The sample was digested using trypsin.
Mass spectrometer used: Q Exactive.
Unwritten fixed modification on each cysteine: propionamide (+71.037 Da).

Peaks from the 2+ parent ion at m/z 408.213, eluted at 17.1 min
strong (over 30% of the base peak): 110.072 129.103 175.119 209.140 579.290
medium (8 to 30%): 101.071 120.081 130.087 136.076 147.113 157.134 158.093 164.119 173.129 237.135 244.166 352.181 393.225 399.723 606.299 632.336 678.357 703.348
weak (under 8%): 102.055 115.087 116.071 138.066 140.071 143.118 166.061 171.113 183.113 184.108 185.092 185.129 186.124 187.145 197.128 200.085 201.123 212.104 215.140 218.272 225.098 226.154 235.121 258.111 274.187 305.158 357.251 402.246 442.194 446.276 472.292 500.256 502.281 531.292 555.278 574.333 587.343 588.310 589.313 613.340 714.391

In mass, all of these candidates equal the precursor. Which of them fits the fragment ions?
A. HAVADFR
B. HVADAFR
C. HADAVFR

HVADAFR, listed as B.

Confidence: probable
Annotation: y(1) +R (175.12); y(3) +AF (393.23); y(5) +AD (579.29); y(6) +V (678.36); b(2) +HV (237.14); b(4)^2 +AD (212.10); y(1)-NH3 (158.09); y(2)-NH3 (305.16); a(2) (209.14); internal VA-CO (143.12); internal VA (171.11); internal ADA (258.11); imm H (110.07); imm F (120.08)